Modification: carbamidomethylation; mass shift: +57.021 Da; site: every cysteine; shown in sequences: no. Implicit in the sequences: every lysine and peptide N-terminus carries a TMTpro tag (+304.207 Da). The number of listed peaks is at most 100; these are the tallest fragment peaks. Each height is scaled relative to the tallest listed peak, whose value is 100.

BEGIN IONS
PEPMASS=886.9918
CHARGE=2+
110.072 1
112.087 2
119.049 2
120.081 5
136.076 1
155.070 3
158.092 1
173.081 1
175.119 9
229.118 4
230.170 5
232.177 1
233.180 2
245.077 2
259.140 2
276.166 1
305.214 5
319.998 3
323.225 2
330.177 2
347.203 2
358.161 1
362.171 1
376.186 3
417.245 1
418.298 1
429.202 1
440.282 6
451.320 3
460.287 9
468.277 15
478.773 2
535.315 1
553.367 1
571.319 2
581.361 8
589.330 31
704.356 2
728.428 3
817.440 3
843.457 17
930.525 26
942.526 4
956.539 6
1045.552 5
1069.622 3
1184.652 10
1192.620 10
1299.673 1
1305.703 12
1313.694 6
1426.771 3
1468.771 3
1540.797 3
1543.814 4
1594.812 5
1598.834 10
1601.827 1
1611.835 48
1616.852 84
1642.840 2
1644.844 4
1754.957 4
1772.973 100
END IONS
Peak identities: 175.119 y1 +R; 276.166 y2 +T; 347.203 y3 +A; 460.287 y4 +L; 589.330 y5 +E; 704.356 y6 +D; 817.440 y7 +L; 930.525 y8 +L; 1045.552 y9 +D; 1192.620 y10 +F; 1305.703 y11 +L; 468.277 b1 +Y; 581.361 b2 +L; 728.428 b3 +F; 843.457 b4 +D; 956.539 b5 +L; 1069.622 b6 +L; 1184.652 b7 +D; 1313.694 b8 +E; 1426.771 b9 +L; 158.092 y1-NH3; 259.140 y2-NH3; 330.177 y3-NH3; 571.319 y5-H2O; 440.282 a1; 553.367 a2; 1772.973 p; 229.118 internal DL; 245.077 internal DE; 358.161 internal LDE; 376.186 internal LFD; 112.087 imm R-NH3; 120.081 imm F; 136.076 imm Y; 305.214 whole tag
Peptide: YLFDLLDELATR
Match probability: 99%
Other candidates: none
Mods: only the fixed ones
Protein: Plexin-B3 (PLXNB3, A0A9F2N930)
Protein's organism: Python bivittatus
Neutral mass: 1771.969 Da
Order taken from the database: none

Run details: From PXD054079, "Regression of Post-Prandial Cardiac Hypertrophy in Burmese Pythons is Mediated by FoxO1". This one is from Python bivittatus. Enzyme: trypsin. Note that the instrument was Q Exactive HF-X. Peaks come from MaxQuant's processed lists, in which most multiply charged fragments are given as 1+.